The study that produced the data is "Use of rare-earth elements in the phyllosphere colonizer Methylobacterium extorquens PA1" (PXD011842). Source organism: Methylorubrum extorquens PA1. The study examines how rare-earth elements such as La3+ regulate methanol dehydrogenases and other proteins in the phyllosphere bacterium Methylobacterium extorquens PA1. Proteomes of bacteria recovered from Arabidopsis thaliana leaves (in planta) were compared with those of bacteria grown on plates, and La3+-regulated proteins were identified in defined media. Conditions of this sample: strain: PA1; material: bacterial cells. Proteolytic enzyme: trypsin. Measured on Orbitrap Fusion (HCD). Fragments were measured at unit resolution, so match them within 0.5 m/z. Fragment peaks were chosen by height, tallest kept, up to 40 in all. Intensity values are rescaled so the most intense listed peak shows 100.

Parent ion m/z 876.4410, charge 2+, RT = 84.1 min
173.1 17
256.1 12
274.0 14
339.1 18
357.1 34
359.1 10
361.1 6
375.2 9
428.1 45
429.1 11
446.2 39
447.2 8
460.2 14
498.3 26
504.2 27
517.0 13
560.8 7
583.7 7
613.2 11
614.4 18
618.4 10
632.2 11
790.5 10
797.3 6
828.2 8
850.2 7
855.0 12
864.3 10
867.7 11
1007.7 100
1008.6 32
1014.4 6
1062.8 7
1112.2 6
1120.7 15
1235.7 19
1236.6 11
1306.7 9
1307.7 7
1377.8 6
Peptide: [+43.0058]-ETTAADIPLAIDHWR, very likely, 90%
Molecular formula: C77H118N22O25; Calculated monoisotopic mass: 1750.8638 Da; Error: +2.1 ppm; Intensity explained: 82%; Bonds covered: 11 of 14; Protein match: Aldehyde dehydrogenase (aldA, A0A1S1P1Q5); Organism: Methylorubrum extorquens; Precursor neutral mass: 1750.867 Da; Order taken from the database: P8-L9, A10-I11, W14-R15
Labelled peaks: 173.1 b1, 256.1 b2-H2O, 274.0 b2, 357.1 b3-H2O, 361.1 y2, 375.2 b3, 428.1 b4-H2O, 429.1 b4-H2O M+1, 446.2 b4, 447.2 b4 M+1, 498.3 y3, 504.2 y8^2, 517.0 b5, 560.8 y9^2, 613.2 y4, 614.4 b6-H2O, 618.4 y10^2, 632.2 b6, 790.5 y14^2, 797.3 y6, 867.7 precursor-H2O^2, 1007.7 y8, 1008.6 y8 M+1, 1120.7 y9, 1235.7 y10, 1306.7 y11, 1307.7 y11 M+1, 1377.8 y12